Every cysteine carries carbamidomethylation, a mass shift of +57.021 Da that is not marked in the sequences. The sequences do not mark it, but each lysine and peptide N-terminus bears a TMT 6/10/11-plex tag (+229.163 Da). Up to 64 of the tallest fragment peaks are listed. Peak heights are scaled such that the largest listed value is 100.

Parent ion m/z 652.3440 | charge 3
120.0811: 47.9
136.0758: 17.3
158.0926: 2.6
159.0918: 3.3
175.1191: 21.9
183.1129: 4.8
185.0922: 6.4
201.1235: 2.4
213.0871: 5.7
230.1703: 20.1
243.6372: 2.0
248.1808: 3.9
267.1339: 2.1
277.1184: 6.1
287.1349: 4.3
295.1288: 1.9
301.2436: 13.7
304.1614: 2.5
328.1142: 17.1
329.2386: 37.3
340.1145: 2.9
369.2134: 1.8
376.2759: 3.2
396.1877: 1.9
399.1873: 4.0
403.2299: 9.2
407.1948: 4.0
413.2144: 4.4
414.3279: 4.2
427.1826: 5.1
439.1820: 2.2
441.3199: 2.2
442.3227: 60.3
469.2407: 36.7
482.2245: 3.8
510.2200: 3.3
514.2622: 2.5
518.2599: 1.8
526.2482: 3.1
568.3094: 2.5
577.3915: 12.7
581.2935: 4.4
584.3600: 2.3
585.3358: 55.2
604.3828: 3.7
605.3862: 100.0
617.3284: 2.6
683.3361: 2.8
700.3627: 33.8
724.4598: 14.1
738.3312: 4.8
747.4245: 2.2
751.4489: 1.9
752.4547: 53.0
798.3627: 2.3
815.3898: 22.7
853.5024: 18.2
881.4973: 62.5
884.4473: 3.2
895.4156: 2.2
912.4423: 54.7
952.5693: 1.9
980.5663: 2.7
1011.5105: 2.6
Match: VLYFEVPDEVMVER with an M+1 precursor, 99%
Modified residues: only the fixed ones
Elemental formula: C87[13C]4H141N18[15N]O26S
Explained intensity: 62%
Bonds covered: 9 of 13
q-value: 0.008
Precursor neutral mass: 1954.010 Da (M+1 peak)
Residues whose order the peaks leave open: P7-M11
Fragment annotation: {"imm(F)": 120.0811, "imm(Y)": 136.0758, "y1-NH3": 158.0926, "y1": 175.1191, "int PD-CO": 185.0922, "int PD": 213.0871, "intact tag": 230.1703, "int FE": 277.1184, "y2-NH3": 287.1349, "a1": 301.2436, "y2": 304.1614, "b1": 329.2386, "y3": 403.2299, "a2": 414.3279, "b2": 442.3227, "a3": 577.3915, "b3": 605.3862, "a4": 724.4598, "b4": 752.4547, "a5": 853.5024, "b5": 881.4973, "a6": 952.5693, "b6": 980.5663}

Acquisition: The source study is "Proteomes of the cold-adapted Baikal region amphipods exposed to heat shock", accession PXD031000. Conditions of this sample: organism: Eulimnogammarus cyaneus; material: whole body; mixed conditions: heat shock (24.6 °C, 24 h), control 6 °C before and after exposition, pooled reference. The sample was digested using trypsin. MS/MS acquired on Q Exactive. Where isotope peaks gave a fragment's charge, it was converted to its singly charged m/z.